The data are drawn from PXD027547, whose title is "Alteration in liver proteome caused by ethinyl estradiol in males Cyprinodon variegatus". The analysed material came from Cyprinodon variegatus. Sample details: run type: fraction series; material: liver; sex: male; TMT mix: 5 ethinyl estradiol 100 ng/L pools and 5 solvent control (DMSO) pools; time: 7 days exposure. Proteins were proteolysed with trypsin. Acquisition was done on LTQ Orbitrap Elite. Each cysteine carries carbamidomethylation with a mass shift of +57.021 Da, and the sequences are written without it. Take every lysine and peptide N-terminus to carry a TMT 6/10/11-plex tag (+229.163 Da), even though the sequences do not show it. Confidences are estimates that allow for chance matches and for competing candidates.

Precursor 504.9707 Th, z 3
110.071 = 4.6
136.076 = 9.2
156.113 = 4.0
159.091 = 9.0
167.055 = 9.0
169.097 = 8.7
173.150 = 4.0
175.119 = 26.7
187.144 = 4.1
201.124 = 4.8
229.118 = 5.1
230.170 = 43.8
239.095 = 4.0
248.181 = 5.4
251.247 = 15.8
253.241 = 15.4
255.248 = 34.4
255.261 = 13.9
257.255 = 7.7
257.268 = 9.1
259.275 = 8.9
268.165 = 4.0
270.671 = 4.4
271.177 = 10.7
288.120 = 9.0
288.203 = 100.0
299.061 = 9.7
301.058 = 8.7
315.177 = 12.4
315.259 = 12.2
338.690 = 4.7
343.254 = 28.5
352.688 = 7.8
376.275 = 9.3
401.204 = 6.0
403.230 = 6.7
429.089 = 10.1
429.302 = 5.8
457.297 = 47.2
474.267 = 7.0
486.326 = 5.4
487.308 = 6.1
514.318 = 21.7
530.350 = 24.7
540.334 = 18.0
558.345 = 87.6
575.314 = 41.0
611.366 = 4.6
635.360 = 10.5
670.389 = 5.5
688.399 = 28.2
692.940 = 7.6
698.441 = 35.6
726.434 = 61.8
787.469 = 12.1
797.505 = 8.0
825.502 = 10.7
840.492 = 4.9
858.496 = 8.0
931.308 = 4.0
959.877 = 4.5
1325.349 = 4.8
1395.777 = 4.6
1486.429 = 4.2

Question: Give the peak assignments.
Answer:
- 175.119: y1 +R
- 288.203: y2 +L
- 403.230: y3 +D
- 474.267: y4 +A
- 575.314: y5 +T
- 688.399: y6 +L
- 787.469: y7 +V
- 858.496: y8 +A
- 343.254: b1 +I
- 457.297: b2 +N
- 558.345: b3 +T
- 726.434: b5 +PA
- 825.502: b6 +V
- 271.177: y2-17
- 670.389: y6-18
- 840.492: y8-18
- 540.334: b3-18
- 315.259: a1
- 429.302: a2
- 530.350: a3
- 698.441: a5
- 797.505: a6
- 169.097: int(PA)
- 201.124: int(DL-28)
- 229.118: int(DL)
- 268.165: int(PAV)
- 288.120: int(TAD)
- 401.204: int(LTAD)
- 230.170: tag ion

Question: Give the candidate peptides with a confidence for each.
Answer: INTPAVLTADLR
P(correct): 0.99